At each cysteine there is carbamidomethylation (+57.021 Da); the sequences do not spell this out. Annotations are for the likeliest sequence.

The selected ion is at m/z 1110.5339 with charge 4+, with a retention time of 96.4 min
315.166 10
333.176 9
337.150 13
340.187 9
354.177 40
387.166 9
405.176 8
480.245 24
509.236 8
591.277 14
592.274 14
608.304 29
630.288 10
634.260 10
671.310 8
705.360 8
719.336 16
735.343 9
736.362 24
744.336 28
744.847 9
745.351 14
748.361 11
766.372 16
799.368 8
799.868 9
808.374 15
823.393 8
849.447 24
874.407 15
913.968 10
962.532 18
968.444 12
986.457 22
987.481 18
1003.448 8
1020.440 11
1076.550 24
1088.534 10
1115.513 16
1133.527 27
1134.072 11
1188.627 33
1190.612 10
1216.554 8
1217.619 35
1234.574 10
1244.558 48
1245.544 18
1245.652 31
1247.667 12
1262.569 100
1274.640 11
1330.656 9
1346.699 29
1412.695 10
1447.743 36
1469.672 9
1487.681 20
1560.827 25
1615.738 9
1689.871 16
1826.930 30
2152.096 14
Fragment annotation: 1262.57: b10, 1244.56: b10-H2O, 354.18: PQQ internal, 1447.74: y13, 1217.62: y22 2+, 1188.63: y10, 1245.65: y11, 1826.93: y16, 608.30: y5, 1346.70: y12, 744.34: PQQFEN internal, 1133.53: b9, 1560.83: y14, 1076.55: y19 2+, 736.36: y6, 849.45: y7, 480.25: y4, 986.46: b8, 1487.68: b12, 1245.54: b10-NH3, 962.53: y8, 1689.87: y15, 766.37: b6, 1115.51: b9-H2O, 719.34: y6-NH3, 808.37: b13 2+, 2152.10: y19, 592.27: PEVHE internal, 591.28: y5-NH3, 968.44: b8-H2O, 748.36: b6-H2O, 1274.64: y23 2+, 1234.57: a10, 1412.70: y25 2+, 913.97: y16 2+, 315.17: y3-H2O, 630.29: PQQFE internal, 799.87: b13-H2O 2+ isotope, 387.17: QFE-H2O internal, 735.34: b12-H2O 2+, 340.19: PEL internal, 1469.67: b12-H2O, 333.18: y3, 1615.74: b13, 1330.66: y24-NH3 2+, 705.36: PEVHEL internal, 405.18: QFE internal, 799.37: b13-H2O 2+, 823.39: b7, 1003.45: b16 2+, 671.31: b11-H2O 2+, 509.24: PANPE internal
Peptide call: ELKEEHGYFEPQQFENPANPEVHELTTGPELLQQFEGK - near certain
Modifications: none | Molecular formula: C199H292N50O66 | Monoisotopic mass: 4438.1030 Da | Mass error: +0.8 ppm | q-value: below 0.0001 | Protein's organism: Staphylococcus aureus

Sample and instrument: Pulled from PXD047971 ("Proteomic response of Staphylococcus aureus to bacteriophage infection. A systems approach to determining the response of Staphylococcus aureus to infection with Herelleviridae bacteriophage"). The sample is from Staphylococcus aureus. Experimental condition: strain: SA191REV (sequence type 239); material: cells; medium: LB. The digest was prepared with trypsin. MS/MS acquired on Q Exactive HF.